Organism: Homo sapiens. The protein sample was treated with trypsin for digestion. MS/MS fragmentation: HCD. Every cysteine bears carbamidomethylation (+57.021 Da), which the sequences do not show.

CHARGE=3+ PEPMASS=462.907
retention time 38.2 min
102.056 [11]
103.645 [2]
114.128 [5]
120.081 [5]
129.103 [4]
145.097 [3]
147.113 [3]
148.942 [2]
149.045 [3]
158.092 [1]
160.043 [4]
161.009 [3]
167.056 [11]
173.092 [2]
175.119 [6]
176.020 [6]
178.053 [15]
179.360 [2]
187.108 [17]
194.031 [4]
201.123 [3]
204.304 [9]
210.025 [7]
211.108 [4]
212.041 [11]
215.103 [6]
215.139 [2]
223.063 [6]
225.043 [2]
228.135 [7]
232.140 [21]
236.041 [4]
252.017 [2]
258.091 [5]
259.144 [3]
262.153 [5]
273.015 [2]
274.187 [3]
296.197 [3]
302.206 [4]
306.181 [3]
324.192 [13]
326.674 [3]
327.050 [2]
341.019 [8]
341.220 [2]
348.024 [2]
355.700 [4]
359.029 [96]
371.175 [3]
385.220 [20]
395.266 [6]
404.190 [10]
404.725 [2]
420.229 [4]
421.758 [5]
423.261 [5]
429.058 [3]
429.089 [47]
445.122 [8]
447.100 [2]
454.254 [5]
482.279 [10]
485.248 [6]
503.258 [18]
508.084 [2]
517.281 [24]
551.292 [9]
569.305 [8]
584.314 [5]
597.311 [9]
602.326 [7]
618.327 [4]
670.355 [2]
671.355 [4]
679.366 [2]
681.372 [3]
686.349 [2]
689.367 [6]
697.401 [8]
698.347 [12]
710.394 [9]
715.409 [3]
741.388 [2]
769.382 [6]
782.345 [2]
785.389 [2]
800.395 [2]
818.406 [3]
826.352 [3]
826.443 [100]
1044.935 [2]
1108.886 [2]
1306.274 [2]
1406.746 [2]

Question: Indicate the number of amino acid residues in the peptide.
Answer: Residues: 12.

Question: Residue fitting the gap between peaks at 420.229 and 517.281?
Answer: Measured gap 97.052 versus residue mass 97.053: a match to proline (P).

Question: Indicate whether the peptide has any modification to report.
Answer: The answer is no.

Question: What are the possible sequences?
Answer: RLDPSEATPCIK
Confidence: high, 99%

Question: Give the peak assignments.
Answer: imm. E at 102.056; y1-H2O at 129.103; y1 at 147.113; y4^2 at 259.144; b3 at 385.220; y3 at 420.229; y4 at 517.281; b5-H2O at 551.292; b5 at 569.305; y5 at 618.327; a6 at 670.355; y6-H2O at 671.355; y6 at 689.367; b6 at 698.347; a7 at 741.388; b7 at 769.382; y7-H2O at 800.395; y7 at 818.406

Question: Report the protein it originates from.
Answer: Transcription factor COE2 (EBF2, Q9HAK2), residues 245 to 256 (other genes whose proteins hold it: 2).

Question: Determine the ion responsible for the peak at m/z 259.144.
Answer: The peak at m/z 259.144 is y4^2: the last 4 residues (PCIK), charge 2+.

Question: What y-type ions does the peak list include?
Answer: y1, y3, y4, y5, y6 and y7.